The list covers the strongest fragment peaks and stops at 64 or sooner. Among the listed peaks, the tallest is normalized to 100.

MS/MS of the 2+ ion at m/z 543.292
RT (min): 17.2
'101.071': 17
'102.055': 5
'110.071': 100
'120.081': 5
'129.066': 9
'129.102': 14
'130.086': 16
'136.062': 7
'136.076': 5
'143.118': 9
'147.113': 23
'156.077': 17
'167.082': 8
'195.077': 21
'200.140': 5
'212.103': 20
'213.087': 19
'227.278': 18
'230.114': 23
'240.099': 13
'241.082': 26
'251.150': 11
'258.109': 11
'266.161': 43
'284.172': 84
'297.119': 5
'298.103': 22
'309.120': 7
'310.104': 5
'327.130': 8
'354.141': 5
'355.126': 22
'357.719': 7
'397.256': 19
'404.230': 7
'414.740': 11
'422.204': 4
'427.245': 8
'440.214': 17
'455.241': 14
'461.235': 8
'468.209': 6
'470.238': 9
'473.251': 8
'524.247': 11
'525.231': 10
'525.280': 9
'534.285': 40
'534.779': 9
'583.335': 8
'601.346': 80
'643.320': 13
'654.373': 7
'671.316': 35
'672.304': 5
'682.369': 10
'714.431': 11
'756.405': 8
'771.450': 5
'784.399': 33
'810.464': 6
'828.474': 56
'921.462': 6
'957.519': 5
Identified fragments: {"immonium H": 110.07, "y2": 284.17, "y5": 601.35, "y8": 828.47, "y2-H2O": 266.16, "prec-H2O++": 534.29, "b7-H2O": 671.32, "b8-H2O": 784.40, "b2-NH3": 241.08, "y1": 147.11, "a2": 230.11, "b3-NH3": 298.10, "b4-NH3": 355.13, "y3": 397.26, "a1": 101.07, "y1-NH3": 130.09, "y1-H2O": 129.10, "internal GFIH": 455.24, "b2-H2O": 240.10, "b2": 258.11, "y8++": 414.74, "b6-H2O": 524.25, "internal IH": 251.15, "y6": 714.43, "b6-NH3": 525.23, "prec-NH3++": 534.78, "b9++": 470.24, "b9-H2O++": 461.24, "y6++": 357.72, "b5-NH3": 468.21, "b9-H2O": 921.46, "immonium E": 102.06, "y7": 771.45, "b4-H2O": 354.14, "immonium F": 120.08, "y9": 957.52, "b3-H2O": 297.12, "b7-NH3": 672.30}
Suggested sequence: QEGGIGFIHK [very high, 99%]
Mods: none
Share of listed intensity explained: 76%
Backbone bonds with an ion: 8 of 9
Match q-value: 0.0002
Observed mass: 1084.569 Da
Residues whose order the peaks leave open: G6-F7

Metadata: Digested with trypsin. MS2 fragmentation method: HCD.